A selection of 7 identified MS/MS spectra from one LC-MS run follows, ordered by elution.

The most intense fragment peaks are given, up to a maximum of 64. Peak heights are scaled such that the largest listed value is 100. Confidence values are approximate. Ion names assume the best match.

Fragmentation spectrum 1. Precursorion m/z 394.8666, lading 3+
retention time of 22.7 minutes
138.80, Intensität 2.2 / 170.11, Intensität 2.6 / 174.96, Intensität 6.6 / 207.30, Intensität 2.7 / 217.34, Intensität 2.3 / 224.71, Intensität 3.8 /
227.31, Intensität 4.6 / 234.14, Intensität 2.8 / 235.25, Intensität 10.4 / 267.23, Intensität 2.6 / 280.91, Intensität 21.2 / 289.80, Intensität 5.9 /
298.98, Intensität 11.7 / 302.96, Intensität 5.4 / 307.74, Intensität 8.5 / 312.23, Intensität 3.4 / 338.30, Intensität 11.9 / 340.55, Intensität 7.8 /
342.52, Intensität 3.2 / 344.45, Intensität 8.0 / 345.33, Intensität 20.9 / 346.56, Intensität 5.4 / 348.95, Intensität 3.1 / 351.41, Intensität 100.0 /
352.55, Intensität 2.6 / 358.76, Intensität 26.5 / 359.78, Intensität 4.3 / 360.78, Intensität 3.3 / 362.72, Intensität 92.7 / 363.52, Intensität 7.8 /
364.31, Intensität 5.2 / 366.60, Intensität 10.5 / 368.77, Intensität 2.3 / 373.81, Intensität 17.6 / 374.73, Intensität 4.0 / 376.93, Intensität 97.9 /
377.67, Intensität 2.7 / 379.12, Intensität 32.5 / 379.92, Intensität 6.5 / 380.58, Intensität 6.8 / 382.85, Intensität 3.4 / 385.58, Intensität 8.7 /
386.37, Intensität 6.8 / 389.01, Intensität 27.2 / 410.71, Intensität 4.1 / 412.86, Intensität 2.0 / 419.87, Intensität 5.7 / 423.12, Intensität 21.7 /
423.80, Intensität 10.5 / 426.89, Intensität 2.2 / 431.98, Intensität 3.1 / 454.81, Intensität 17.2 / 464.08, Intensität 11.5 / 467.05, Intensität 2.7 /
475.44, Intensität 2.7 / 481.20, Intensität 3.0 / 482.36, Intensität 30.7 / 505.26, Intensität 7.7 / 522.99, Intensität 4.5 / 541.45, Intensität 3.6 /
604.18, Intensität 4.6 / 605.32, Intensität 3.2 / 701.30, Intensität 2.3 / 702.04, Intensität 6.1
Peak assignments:
y2: 338.30
y5: 701.30
y5 2+: 351.41
b1: 345.33
b2: 482.36
b4 2+: 358.76
b5 2+: 423.12
precursor-H2O 3+: 389.01
Peptide matches: {"[TMT6plex]-DHPHEYR": "very strong, 98%"}
Modified residues: a TMT 6/10/11-plex tag on the N-terminus | Calculated mass: 1181.5781 Da | Share of listed intensity explained: 31%

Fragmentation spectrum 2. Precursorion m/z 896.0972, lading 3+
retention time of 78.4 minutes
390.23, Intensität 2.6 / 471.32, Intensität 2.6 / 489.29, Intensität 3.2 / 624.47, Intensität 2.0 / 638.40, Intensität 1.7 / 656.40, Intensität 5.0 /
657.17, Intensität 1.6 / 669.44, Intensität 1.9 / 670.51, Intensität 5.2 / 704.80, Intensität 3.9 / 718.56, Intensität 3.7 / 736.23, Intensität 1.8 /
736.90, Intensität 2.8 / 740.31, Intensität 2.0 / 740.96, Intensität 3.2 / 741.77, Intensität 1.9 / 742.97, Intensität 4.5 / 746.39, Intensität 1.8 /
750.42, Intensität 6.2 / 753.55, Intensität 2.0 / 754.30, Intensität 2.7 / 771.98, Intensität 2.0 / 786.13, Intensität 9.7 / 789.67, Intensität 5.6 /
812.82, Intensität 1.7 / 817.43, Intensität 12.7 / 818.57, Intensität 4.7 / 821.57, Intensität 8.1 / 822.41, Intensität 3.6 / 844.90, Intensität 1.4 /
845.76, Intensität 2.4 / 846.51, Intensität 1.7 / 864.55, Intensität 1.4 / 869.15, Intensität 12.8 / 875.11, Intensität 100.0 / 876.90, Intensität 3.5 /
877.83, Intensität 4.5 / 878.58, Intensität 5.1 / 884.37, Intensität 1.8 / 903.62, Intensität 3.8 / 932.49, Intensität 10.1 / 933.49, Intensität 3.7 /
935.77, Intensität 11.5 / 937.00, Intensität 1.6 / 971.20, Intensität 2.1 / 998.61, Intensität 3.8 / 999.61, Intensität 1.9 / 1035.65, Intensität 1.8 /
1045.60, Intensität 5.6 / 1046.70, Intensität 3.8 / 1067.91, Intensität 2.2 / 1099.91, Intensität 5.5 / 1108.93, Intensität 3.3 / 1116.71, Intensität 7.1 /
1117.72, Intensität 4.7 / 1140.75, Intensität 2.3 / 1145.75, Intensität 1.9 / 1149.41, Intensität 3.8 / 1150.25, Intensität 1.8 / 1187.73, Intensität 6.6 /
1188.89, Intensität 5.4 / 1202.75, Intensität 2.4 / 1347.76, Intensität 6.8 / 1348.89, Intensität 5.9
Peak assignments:
y4: 390.23
y5: 489.29
y8: 817.43
y9: 932.49
y10: 1045.60
y11: 1116.71
y12: 1187.73
y13: 1347.76
y14 2+: 742.97
b8: 998.61
b10: 1202.75
b11 2+: 670.51
b12 2+: 750.42
b13 2+: 786.13
b14 2+: 821.57
b16 2+: 935.77
b17 2+: 971.20
b15-H2O 2+: 869.15
y8 13C: 818.57
y9 13C: 933.49
b8 13C: 999.61
y10 13C: 1046.70
y11 13C: 1117.72
y12 13C: 1188.89
y13 13C: 1348.89
Peptide matches: {"[TMT6plex]-LGAPTAEEM[Oxidation]GHC[Carbamidomethyl]AAIDAQEVGGTR": "very strong, 99%"}
Modified residues: a TMT 6/10/11-plex tag on the N-terminus, oxidation on M9 and carbamidomethylation on C12 | Calculated mass: 2685.2690 Da | Share of listed intensity explained: 43%

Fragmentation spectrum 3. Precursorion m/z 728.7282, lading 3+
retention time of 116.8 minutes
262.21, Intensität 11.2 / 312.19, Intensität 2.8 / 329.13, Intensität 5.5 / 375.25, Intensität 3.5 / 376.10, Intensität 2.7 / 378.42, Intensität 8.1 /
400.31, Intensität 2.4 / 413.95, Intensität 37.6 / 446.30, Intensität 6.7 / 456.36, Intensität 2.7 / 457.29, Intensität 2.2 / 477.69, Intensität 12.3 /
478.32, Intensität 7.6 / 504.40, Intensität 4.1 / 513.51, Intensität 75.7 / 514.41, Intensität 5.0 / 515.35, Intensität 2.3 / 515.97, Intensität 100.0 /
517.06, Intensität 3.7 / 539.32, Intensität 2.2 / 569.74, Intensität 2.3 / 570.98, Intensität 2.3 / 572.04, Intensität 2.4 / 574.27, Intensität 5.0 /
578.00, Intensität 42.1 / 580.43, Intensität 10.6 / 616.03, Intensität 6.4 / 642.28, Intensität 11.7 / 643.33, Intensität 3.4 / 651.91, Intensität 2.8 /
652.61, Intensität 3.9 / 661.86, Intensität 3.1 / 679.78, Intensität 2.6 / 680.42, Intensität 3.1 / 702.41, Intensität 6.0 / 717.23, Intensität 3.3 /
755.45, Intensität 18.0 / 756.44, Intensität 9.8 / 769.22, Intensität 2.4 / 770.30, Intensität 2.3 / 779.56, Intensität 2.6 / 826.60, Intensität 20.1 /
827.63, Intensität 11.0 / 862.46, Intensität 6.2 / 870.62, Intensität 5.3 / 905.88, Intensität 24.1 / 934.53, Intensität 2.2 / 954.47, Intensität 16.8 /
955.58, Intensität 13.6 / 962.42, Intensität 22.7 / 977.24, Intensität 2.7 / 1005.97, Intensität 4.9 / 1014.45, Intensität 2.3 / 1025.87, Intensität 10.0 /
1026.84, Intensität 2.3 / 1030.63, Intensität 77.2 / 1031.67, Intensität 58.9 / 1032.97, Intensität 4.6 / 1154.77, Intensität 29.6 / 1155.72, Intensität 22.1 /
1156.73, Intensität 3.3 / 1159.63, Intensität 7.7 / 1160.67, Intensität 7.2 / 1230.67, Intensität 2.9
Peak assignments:
y2: 262.21
y3: 375.25
y4: 446.30
y5: 574.27
y6: 702.41
y7: 862.46
y9: 1030.63
y9 2+: 515.97
y10: 1159.63
y10 2+: 580.43
y11: 1230.67
y11 2+: 616.03
b2: 456.36
b3: 513.51
b4: 642.28
b5: 755.45
b5 2+: 378.42
b6: 826.60
b6 2+: 413.95
b7: 954.47
b8: 1025.87
b9: 1154.77
b9 2+: 578.00
b15 2+: 905.88
b16 2+: 962.42
b3 13C: 514.41
b4 13C: 643.33
b5 13C: 756.44
b6 13C: 827.63
b8 13C: 1026.84
y9 13C: 1031.67
b9 13C: 1155.72
Peptide matches: {"[TMT6plex]-LLGELAQAEPAC[Carbamidomethyl]QQALSR": "very strong, 99%"}
Modified residues: a TMT 6/10/11-plex tag on the N-terminus and carbamidomethylation on C12 | Calculated mass: 2183.1571 Da | Share of listed intensity explained: 84%

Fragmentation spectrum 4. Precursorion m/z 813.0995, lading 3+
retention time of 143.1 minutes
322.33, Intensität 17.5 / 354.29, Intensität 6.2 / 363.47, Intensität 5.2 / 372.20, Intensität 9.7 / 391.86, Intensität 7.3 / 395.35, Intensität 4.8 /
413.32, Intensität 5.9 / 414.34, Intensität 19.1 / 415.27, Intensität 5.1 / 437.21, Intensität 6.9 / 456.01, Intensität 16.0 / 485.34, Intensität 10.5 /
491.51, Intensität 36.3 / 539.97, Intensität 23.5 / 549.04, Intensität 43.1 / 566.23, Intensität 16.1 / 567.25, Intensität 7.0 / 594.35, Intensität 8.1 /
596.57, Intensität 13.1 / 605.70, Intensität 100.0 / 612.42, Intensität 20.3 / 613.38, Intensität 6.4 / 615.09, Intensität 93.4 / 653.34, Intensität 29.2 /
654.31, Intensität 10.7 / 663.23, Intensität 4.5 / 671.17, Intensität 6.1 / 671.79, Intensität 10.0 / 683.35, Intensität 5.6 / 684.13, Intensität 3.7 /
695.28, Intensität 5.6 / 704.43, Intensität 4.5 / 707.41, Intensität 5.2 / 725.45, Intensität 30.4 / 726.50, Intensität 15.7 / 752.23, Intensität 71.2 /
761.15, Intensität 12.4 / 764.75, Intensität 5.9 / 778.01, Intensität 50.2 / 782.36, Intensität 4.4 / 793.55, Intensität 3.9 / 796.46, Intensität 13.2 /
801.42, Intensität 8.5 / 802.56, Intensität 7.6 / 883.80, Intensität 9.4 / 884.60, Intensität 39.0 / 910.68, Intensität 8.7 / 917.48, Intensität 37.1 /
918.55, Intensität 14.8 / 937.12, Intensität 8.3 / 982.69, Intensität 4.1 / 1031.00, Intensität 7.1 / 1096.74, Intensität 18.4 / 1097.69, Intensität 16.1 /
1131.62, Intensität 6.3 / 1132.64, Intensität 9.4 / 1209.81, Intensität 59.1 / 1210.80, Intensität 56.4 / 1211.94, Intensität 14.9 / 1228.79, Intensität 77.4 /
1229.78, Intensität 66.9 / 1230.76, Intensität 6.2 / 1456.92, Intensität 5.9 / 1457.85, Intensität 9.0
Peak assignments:
y2: 322.33
y3: 437.21
y4: 566.23
y5: 653.34
y7: 917.48
y9: 1131.62
y10: 1228.79
y10 2+: 615.09
y11 2+: 671.79
y12: 1456.92
b2: 414.34
b4: 612.42
b5: 725.45
b6: 782.36
b7: 910.68
b7 2+: 456.01
b8 2+: 491.51
b9: 1096.74
b9 2+: 549.04
b10: 1209.81
b10 2+: 605.70
b12 2+: 704.43
b13 2+: 761.15
b4-H2O: 594.35
b5-H2O: 707.41
b10-H2O 2+: 596.57
b13-H2O 2+: 752.23
b2 13C: 415.27
y4 13C: 567.25
b4 13C: 613.38
y5 13C: 654.31
b5 13C: 726.50
y7 13C: 918.55
b9 13C: 1097.69
b10 13C: 1210.80
y10 13C: 1229.78
Peptide matches: {"[TMT6plex]-ALPTIGQADLPTLTYSEDFR": "very strong, 99%"}
Modified residues: a TMT 6/10/11-plex tag on the N-terminus | Calculated mass: 2436.2739 Da | Share of listed intensity explained: 77%

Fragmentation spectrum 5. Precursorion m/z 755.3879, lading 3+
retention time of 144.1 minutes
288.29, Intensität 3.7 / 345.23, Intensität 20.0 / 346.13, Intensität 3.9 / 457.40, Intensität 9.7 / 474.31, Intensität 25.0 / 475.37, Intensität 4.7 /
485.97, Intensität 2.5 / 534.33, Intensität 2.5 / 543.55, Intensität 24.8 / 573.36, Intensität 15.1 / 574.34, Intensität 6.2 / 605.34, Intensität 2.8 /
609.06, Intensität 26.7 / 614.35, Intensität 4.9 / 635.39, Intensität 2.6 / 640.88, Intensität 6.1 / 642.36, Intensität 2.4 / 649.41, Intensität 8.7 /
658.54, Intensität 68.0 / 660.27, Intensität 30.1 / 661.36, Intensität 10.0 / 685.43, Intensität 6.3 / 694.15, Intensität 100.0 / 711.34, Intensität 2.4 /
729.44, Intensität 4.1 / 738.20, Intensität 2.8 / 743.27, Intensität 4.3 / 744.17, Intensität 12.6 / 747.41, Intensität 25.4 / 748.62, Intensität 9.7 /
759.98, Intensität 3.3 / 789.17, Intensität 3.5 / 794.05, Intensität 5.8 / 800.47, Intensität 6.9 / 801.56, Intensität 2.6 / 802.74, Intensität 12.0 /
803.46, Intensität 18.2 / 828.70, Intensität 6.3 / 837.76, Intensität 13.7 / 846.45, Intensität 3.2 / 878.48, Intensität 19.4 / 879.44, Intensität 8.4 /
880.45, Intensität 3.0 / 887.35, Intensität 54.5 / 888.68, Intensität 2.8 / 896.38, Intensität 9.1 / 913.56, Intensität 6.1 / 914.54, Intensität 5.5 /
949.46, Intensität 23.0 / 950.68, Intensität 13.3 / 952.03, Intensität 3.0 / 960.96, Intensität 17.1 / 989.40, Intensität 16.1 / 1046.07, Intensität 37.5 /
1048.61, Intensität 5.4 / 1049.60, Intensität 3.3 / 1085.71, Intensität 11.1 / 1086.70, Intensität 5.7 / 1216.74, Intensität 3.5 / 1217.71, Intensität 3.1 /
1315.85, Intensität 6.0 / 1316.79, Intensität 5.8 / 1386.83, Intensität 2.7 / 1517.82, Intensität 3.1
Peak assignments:
y2: 288.29
y3: 345.23
y4: 474.31
y5: 573.36
y6: 660.27
y7: 747.41
y8: 878.48
y9: 949.46
y10: 1048.61
b4: 614.35
b6: 800.47
b7: 913.56
b9: 1085.71
b10: 1216.74
b10 2+: 609.06
b11 2+: 658.54
b12: 1386.83
b12 2+: 694.15
b13: 1517.82
b14 2+: 802.74
b15 2+: 846.45
b17 2+: 960.96
b18 2+: 989.40
y6-H2O: 642.36
y7-H2O: 729.44
b11-H2O 2+: 649.41
b14-H2O 2+: 794.05
b7 2+ or y4-NH3: 457.40
b9 2+ or b3: 543.55
y5 13C: 574.34
y6 13C: 661.36
b6 13C: 801.56
y8 13C: 879.44
y10 13C: 1049.60
b9 13C: 1086.70
b10 13C: 1217.71
Peptide matches: {"[TMT6plex]-ELAAEGLGDMVAMSSVEGLR": "very strong, 99%"}
Modified residues: a TMT 6/10/11-plex tag on the N-terminus | Calculated mass: 2263.1391 Da | Share of listed intensity explained: 69%

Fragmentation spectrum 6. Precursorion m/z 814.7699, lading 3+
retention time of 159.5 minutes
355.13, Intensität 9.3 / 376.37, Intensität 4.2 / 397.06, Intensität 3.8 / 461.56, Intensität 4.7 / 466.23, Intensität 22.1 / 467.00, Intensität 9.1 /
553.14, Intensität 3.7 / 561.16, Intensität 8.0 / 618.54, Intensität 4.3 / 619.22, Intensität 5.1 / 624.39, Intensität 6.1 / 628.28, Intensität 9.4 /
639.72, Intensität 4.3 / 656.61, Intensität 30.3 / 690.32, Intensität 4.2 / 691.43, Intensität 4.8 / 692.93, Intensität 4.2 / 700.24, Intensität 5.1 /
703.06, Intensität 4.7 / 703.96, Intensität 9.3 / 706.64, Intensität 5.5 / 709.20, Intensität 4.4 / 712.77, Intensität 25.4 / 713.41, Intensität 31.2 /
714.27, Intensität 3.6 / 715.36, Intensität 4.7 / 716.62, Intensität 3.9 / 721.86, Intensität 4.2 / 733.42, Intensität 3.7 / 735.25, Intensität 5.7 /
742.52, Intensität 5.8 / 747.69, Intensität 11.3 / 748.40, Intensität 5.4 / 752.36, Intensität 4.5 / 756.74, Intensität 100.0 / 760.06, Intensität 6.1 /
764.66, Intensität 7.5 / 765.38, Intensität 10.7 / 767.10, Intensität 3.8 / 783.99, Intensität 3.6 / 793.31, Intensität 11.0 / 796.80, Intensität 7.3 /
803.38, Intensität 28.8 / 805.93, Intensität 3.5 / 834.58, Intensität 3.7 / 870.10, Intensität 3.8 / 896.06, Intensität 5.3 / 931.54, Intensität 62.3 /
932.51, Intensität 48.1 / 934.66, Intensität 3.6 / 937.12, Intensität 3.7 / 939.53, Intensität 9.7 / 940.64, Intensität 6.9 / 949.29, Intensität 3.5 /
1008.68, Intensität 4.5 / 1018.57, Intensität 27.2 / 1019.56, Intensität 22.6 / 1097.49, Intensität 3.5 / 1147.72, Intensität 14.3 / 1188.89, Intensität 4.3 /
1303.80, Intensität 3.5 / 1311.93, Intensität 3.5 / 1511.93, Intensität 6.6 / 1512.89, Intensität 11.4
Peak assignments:
y4: 466.23
y6: 624.39
y8: 834.58
y9: 931.54
y10: 1018.57
y13: 1303.80
y15 2+: 752.36
b4: 691.43
b6: 939.53
b10 2+: 656.61
b11 2+: 712.77
b12: 1511.93
b12 2+: 756.74
b11-H2O 2+: 703.96
b12-H2O 2+: 747.69
Peptide matches: {"[TMT6plex]-VFSQTFSLDGLSPPLASSFGR": "very strong, 99%"}
Modified residues: a TMT 6/10/11-plex tag on the N-terminus | Calculated mass: 2441.2794 Da | Share of listed intensity explained: 46%

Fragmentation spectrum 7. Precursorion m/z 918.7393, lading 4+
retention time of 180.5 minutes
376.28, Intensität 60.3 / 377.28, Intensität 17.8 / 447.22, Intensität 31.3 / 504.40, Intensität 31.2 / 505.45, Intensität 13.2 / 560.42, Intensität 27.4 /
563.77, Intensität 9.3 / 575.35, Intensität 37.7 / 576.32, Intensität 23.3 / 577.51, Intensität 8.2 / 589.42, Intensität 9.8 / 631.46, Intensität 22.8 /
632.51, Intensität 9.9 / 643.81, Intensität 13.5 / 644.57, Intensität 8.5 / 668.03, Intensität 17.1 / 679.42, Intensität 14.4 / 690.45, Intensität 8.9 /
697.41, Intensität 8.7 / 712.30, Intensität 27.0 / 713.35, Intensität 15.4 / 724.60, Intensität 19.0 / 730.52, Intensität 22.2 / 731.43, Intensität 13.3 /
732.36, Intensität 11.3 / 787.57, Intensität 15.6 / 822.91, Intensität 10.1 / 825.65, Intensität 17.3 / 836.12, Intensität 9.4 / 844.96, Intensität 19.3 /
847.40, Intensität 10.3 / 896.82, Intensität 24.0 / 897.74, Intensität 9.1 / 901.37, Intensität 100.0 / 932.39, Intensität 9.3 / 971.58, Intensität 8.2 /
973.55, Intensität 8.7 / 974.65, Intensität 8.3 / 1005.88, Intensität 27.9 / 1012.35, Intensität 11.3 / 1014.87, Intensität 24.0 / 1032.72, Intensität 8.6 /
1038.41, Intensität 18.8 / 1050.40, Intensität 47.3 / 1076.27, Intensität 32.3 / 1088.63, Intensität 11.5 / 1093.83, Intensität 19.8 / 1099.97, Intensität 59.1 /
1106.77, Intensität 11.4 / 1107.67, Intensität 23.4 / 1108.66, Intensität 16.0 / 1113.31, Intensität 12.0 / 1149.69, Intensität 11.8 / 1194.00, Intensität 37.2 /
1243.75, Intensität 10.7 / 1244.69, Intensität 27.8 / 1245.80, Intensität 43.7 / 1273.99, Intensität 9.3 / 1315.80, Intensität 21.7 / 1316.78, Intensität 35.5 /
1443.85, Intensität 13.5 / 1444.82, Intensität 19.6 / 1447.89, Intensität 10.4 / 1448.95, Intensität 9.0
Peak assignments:
y1: 376.28
y2: 447.22
y3: 560.42
y4: 631.46
y5: 730.52
y11 2+: 679.42
y14 2+: 822.91
y18 2+: 1012.35
y20 2+: 1113.31
b3: 589.42
b4: 690.45
b7: 971.58
b11: 1447.89
b18 2+: 1050.40
b19 2+: 1093.83
b21 2+: 1194.00
b9-H2O: 1245.80
b10-H2O: 1316.78
b5 or y13 2+: 787.57
y6-H2O or b13 2+: 825.65
y4 13C: 632.51
y5 13C: 731.43
b11 13C: 1448.95
Peptide matches: {"[TMT6plex]-FVLTPLAYEALDSGSSFASEAC[Carbamidomethyl]PEGIVAIAK[TMT6plex]": "very strong, 99%"}
Modified residues: a TMT 6/10/11-plex tag on the N-terminus, carbamidomethylation on C22 and a TMT 6/10/11-plex tag on K31 | Calculated mass: 3670.9210 Da | Share of listed intensity explained: 38%

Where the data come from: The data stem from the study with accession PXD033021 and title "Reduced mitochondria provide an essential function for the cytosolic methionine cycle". Sample source (organism): Paratrimastix pyriformis. The sample: material: cells; tmt channels: differential centrifugation subcellular fractions (LOPIT). The digestion used trypsin. Instrument and fragmentation method: Orbitrap Fusion, CID. Fragments were measured at unit resolution, so match them within 0.5 m/z.